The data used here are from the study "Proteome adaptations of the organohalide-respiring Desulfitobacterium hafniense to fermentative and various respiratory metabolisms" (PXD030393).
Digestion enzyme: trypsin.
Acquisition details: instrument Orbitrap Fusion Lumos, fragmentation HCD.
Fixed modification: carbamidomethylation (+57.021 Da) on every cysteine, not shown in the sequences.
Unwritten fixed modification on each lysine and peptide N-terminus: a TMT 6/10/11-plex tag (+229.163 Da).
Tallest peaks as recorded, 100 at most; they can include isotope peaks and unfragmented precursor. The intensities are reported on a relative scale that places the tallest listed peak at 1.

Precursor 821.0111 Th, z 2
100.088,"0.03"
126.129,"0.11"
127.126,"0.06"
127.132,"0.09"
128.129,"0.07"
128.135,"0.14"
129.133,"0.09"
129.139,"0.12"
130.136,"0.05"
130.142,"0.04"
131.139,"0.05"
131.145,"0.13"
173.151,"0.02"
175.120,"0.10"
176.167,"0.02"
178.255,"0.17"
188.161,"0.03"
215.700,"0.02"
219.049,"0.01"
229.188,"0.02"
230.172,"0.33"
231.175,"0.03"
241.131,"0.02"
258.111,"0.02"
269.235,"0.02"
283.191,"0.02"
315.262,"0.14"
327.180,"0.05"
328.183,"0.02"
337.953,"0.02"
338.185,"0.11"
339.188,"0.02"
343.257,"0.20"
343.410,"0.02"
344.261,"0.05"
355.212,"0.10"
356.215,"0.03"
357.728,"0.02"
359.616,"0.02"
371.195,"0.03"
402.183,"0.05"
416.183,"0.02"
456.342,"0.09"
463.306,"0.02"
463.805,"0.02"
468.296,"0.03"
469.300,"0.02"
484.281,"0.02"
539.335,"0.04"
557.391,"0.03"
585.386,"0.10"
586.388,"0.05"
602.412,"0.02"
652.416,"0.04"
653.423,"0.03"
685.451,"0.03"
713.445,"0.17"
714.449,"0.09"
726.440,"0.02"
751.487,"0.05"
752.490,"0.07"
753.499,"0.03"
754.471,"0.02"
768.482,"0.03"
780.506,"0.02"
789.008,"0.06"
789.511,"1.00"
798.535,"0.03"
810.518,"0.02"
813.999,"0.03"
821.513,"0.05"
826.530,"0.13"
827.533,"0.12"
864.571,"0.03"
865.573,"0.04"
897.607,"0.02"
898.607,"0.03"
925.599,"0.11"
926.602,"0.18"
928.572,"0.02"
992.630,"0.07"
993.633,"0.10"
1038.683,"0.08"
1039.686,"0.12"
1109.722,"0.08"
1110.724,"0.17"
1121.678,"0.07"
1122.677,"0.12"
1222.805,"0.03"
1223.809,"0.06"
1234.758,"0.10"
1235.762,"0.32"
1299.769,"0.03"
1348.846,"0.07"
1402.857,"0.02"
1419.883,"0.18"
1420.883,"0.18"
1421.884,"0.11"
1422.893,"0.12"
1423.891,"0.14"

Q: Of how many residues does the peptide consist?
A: 12 residues.

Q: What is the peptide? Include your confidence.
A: ILEQIVLALPM[Oxidation]R
How sure: 99%

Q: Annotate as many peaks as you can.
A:
126.129,reporter
127.126,reporter
127.132,reporter
128.129,reporter
128.135,reporter
129.133,reporter
129.139,reporter
130.136,reporter
130.142,reporter
131.139,reporter
131.145,reporter
175.120,y1
230.172,whole tag
231.175,whole tag 13C
315.262,a1
343.257,b1
344.261,b1 13C
355.212,y3-CH4SO
356.215,y3-CH4SO 13C
371.195,int(LEQ)
402.183,y3-NH3
456.342,b2
468.296,y4-CH4SO
484.281,int(LEQI)
539.335,y5-CH4SO
557.391,a3
585.386,b3
586.388,b3 13C
652.416,y6-CH4SO
653.423,y6-CH4SO 13C
685.451,a4
713.445,b4
714.449,b4 13C
751.487,y7-CH4SO
789.008,parent-CH4SO^2
798.535,a5
826.530,b5
827.533,b5 13C
864.571,y8-CH4SO
897.607,a6
925.599,b6
928.572,y8
992.630,y9-CH4SO
1038.683,b7
1109.722,b8
1121.678,y10-CH4SO
1222.805,b9
1234.758,y11-CH4SO